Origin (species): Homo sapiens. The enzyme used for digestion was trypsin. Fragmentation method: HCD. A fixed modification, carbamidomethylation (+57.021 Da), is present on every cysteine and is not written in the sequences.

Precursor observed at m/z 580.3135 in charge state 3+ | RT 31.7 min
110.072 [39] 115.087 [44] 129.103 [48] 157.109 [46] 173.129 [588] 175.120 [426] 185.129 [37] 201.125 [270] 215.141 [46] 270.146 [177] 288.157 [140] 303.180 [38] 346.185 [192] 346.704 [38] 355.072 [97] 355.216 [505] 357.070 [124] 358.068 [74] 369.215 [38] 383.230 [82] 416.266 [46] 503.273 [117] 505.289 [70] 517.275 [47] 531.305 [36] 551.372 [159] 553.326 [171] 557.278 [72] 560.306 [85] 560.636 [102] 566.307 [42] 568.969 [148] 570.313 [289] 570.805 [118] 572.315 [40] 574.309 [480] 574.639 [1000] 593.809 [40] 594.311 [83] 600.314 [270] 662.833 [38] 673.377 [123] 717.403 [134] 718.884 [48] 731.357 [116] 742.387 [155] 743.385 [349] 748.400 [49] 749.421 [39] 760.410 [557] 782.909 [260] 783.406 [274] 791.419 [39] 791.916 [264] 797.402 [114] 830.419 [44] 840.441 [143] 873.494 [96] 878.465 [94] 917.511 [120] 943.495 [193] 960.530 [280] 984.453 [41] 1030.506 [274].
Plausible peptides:
1. RSINEMLADRHLQR 99%
Chemical formula: C71H123N27O22S; Monoisotopic mass: 1737.9057 Da; Error: +7.5 ppm; Bonds covered: 9 of 13; From protein: Protein-arginine deiminase type-1 (PADI1, Q9ULC6); Residues: 525-538; Order taken from the database: I3-E5, L7-D9
Matched peaks: [(110.072, "immonium H"), (157.109, "y1-H2O"), (173.129, "internal SI-CO"), (175.120, "y1"), (185.129, "internal LA"), (201.125, "internal SI"), (303.180, "y2"), (346.704, "y5-NH3^2+"), (355.216, "y5^2+"), (416.266, "y3"), (553.326, "y4"), (570.313, "y9^2+"), (574.309, "p-H2O^3+"), (574.639, "p-NH3^3+"), (593.809, "b10^2+"), (600.314, "b5"), (718.884, "b12^2+"), (731.357, "b6"), (748.400, "y12^2+"), (782.909, "b13^2+"), (783.406, "y13-NH3^2+"), (791.916, "y13^2+"), (878.465, "y7-NH3"), (1030.506, "b9")]